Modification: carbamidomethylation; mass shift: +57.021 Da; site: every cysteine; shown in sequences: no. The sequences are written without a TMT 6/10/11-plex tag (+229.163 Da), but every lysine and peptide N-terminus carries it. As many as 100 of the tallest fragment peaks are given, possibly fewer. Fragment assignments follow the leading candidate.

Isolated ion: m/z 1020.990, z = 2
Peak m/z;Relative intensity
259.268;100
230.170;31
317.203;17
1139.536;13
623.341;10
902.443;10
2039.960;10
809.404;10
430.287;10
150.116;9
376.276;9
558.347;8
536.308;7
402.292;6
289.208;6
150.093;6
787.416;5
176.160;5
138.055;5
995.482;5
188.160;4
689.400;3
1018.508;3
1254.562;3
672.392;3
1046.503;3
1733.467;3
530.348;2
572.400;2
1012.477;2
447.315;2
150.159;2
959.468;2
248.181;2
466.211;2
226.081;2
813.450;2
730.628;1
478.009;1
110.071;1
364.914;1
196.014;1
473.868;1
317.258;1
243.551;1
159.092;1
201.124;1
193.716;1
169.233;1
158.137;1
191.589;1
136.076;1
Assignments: 230.17 = intact tag, 317.20 = b1, 1139.54 = y8, 623.34 = y3, 902.44 = b6, 809.40 = y5, 430.29 = b2, 376.28 = y1, 558.35 = b3, 536.31 = y2, 402.29 = a2, 289.21 = a1, 787.42 = b5, 995.48 = y6, 1018.51 = a8, 1254.56 = y9, 672.39 = b4, 1046.50 = b8, 530.35 = a3, 1012.48 = prec-NH3^2, 959.47 = b7, 159.09 = Imm-W
Best candidate: SIQNDDGSWGESCK
Confidence: 99%
PTMs: only the fixed ones
Chemical formula: C79[13C]8H135N21[15N]2O31S
Explained intensity: 49%
Bonds covered: 12 of 13
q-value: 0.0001
Organism: Bacillus subtilis
Residues the ladder does not order: G10-E11

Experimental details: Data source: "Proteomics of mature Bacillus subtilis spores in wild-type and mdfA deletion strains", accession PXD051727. Sample: Bacillus subtilis PY79. Spores lysed in 8 M urea, reduced with TCEP, alkylated with chloroacetamide, digested with LysC and trypsin, C18 desalted, TMT10plex labelled, high-pH reversed-phase fractionated into 8 fractions; nano-UPLC C18 with Orbitrap Fusion Lumos HCD data-dependent acquisition. Experimental condition: strain: PY79; material: mature spores; extract: high pH reversed-phase peptide fraction; fraction: 3. The protease here was trypsin.